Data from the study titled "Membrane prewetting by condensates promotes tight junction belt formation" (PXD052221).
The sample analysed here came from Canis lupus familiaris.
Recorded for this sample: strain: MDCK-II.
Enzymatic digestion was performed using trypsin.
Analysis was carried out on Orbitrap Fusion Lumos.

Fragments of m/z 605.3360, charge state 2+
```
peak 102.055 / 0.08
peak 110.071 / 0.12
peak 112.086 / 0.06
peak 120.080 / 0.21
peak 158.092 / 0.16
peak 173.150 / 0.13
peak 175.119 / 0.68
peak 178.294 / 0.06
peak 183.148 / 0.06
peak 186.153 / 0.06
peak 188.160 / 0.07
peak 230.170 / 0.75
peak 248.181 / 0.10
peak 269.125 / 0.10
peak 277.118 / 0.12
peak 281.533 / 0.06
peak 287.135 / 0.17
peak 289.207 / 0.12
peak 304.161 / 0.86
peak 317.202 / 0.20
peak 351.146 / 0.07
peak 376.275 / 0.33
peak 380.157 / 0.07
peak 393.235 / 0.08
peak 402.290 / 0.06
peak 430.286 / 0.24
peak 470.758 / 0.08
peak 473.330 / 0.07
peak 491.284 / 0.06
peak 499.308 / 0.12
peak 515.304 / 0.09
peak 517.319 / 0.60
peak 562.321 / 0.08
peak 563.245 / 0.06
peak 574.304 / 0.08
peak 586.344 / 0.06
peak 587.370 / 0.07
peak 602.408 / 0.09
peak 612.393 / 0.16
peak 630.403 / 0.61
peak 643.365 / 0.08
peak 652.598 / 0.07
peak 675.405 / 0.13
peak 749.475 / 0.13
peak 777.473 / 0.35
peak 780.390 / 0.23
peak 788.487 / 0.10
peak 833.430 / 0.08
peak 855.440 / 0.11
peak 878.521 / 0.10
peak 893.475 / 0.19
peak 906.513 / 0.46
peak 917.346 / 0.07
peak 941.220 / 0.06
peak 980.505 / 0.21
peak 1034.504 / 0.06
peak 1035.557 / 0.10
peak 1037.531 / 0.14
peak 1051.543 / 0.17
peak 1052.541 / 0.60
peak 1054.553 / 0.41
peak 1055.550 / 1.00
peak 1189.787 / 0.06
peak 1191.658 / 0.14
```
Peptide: [TMT6plex]-SISIFQ[Deamidated]ER (prob. 0.99)
Modified residues: a TMT 6/10/11-plex tag on the N-terminus and deamidation on Q6; Monoisotopic mass: 1208.6604 Da; Mass error: -2.4 ppm; Explained intensity: 56%; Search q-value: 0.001; Neutral mass: 1208.657 Da; Order not shown by the fragments: none
Identified fragments:
mz,ion
102.055,immonium E
112.086,immonium R-NH3
120.080,immonium F
158.092,y1-NH3
175.119,y1
230.170,whole tag
277.118,internal-FQ[Deamidated]
287.135,y2-NH3
289.207,a1
304.161,y2
317.202,b1
402.290,a2
430.286,b2
499.308,b3-H2O
517.319,b3
563.245,y4-NH3
602.408,a4
612.393,b4-H2O
630.403,b4
749.475,a5
777.473,b5
780.390,y6
878.521,a6
893.475,y7
906.513,b6
1035.557,b7